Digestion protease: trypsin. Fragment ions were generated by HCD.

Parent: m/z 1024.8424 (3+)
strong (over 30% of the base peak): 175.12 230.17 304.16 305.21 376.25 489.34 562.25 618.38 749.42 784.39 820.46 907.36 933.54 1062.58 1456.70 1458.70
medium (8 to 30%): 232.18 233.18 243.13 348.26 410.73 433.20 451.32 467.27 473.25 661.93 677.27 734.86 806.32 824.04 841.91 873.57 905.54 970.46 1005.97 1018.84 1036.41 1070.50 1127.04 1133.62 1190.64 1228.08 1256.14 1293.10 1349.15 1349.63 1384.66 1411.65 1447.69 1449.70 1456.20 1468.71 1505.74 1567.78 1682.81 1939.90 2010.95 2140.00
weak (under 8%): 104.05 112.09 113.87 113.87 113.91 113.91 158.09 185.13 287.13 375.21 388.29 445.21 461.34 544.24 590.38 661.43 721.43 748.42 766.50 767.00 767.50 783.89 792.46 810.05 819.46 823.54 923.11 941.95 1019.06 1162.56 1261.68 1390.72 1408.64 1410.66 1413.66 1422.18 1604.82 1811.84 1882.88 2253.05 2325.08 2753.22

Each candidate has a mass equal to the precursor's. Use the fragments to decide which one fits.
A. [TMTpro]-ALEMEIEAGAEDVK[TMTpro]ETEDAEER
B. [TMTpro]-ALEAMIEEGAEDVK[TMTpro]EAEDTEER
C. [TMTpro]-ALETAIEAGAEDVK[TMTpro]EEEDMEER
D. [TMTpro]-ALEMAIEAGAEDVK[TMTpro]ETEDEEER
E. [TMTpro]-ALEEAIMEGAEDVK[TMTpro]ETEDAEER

Pick D, [TMTpro]-ALEMAIEAGAEDVK[TMTpro]ETEDEEER. Ion matches (b and y): 11 for A, 18 for B, 9 for C, 43 for D and 12 for E.

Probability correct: 0.99
Marked peaks: 820.46 -> b5, 562.25 -> y4, 618.38 -> b3, 376.25 -> b1, 749.42 -> b4, 175.12 -> y1, 784.39 -> y10^2+, 304.16 -> y2, 1062.58 -> b7, 933.54 -> b6, 907.36 -> y7, 489.34 -> b2, 305.21 -> cleaved tag, 1449.70 -> b21^2+, 677.27 -> y5, 1036.41 -> y8, 1005.97 -> y15^2+, 1133.62 -> b8, 1505.74 -> b12, 2010.95 -> y15, 1939.90 -> y14, 433.20 -> y3, 1567.78 -> y10, 841.91 -> y11^2+, 1018.84 -> p-18^3+, 1070.50 -> y16^2+, 1468.71 -> y9, 348.26 -> a1, 1228.08 -> y19^2+, 1349.15 -> y21^2+, 970.46 -> y14^2+, 1256.14 -> b18^2+, 734.86 -> y9^2+, 1190.64 -> b9, 2140.00 -> y16, 1682.81 -> y11, 806.32 -> y6, 1127.04 -> y17^2+, 905.54 -> a6, 243.13 -> int(LE), 1019.06 -> b14^2+, 461.34 -> a2, 104.05 -> immonium M, 1162.56 -> y18^2+, 544.24 -> y4-18, 1604.82 -> b13, 1261.68 -> b10, 1811.84 -> y12, 941.95 -> y13^2+, 590.38 -> a3, 1390.72 -> b11, 1882.88 -> y13, 185.13 -> int(AI), 158.09 -> y1-17, 792.46 -> a5, 445.21 -> int(LEMA), 721.43 -> a4, 287.13 -> y2-17, 112.09 -> immonium R-17